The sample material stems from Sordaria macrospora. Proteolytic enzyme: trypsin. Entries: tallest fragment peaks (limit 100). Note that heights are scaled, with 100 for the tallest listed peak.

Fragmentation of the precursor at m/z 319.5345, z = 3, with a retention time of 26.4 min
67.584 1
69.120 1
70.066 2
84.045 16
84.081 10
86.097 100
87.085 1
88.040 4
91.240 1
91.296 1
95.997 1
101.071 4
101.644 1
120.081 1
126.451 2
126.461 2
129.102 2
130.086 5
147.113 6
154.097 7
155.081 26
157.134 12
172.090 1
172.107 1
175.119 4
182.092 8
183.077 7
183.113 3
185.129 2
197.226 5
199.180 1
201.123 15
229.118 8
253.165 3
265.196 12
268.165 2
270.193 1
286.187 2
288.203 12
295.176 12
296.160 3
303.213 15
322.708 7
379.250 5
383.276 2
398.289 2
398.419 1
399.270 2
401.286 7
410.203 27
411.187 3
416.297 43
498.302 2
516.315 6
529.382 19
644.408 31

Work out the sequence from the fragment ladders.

Precursor m/z = 319.5345, charge = 3+, neutral mass = 955.582 Da.

y series from the C-terminal end, starting value H2O + H+ (19.018):
y1 147.113: +128.095 = K
y2 303.213: +156.100 = R
y3 416.297: +113.084 = L/I
y4 529.382: +113.085 = L/I
y5 644.408: +115.026 = D
The last y ion falls 312.18 short of MH+, which corresponds to a gap (residues unknown)

Putting the steps together: [312.18]DLLRK. This is not a full sequence. Each L may be isoleucine.

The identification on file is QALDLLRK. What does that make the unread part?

The gap of 312.18 is QAL, calculated 312.180.
The whole peptide comes to 955.581 Da, against 955.582 measured.

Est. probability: 99%
Marked peaks: 84.05 = Q-NH3 immonium, 84.08 = K-NH3 immonium, 86.10 = L/I immonium, 88.04 = D immonium, 101.07 = a(1), 129.10 = y(1)-H2O, 130.09 = y(1)-NH3, 147.11 = y(1), 157.13 = internal-AL-CO, 172.11 = a(2), 182.09 = b(2)-H2O, 183.08 = b(2)-NH3, 185.13 = internal-AL, 201.12 = internal-LD-CO, 229.12 = internal-LD, 265.20 = y(4)++, 270.19 = internal-LR, 286.19 = y(2)-NH3, 295.18 = b(3)-H2O, 296.16 = b(3)-NH3, 303.21 = y(2), 322.71 = y(5)++, 379.25 = y(6)++, 383.28 = internal-LLR, 398.29 = y(3)-H2O, 399.27 = y(3)-NH3, 410.20 = b(4)-H2O, 411.19 = b(4)-NH3, 416.30 = y(3), 498.30 = internal-DLLR, 529.38 = y(4), 644.41 = y(5)